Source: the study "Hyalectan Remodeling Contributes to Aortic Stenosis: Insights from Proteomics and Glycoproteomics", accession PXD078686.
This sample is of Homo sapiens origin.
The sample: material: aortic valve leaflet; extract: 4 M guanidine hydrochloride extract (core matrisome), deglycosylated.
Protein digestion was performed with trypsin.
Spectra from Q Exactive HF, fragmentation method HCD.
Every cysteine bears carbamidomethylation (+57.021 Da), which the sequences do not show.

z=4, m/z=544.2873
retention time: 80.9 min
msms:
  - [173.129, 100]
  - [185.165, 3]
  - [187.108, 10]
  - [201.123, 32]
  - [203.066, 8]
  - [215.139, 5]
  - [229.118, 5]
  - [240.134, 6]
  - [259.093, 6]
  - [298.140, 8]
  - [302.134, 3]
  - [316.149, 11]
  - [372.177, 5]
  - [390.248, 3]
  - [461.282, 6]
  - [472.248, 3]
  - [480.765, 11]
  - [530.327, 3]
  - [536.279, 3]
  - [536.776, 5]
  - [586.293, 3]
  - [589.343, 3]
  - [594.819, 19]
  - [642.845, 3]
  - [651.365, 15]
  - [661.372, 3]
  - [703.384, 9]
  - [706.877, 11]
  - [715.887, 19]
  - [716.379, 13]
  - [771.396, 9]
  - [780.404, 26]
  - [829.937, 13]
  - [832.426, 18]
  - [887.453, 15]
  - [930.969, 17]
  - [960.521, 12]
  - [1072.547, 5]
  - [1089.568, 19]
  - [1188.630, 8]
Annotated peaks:
y3	390.248
y4	461.282
y5	589.343
y6	703.384
y7	832.426
y8	960.521
y8²⁺	480.765
y9	1089.568
y10	1188.630
y10²⁺	594.819
y11²⁺	651.365
y12²⁺	715.887
y13²⁺	780.404
y14²⁺	829.937
y15²⁺	887.453
y16²⁺	930.969
b2	201.123
y8-NH3²⁺	472.248
y9-NH3	1072.547
y9-H2O²⁺	536.279
y9-NH3²⁺	536.776
y11-NH3²⁺	642.845
y12-H2O²⁺	706.877
y13-H2O²⁺	771.396
a2	173.129
SD internal	203.066
VE internal	229.118
EE internal	259.093
LSD-H2O internal	298.140
SDV internal	302.134
LSD internal	316.149
EEL internal	372.177
Plausible peptides:
  SLLSDVEELVEKENQASRK (99%)
Mods: none | Precursor mass error: -1.2 ppm | Cleavages seen: 15 of 18 | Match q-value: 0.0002 | Organism: Homo sapiens | Stretches of unproven order: S1-L2, S17-K19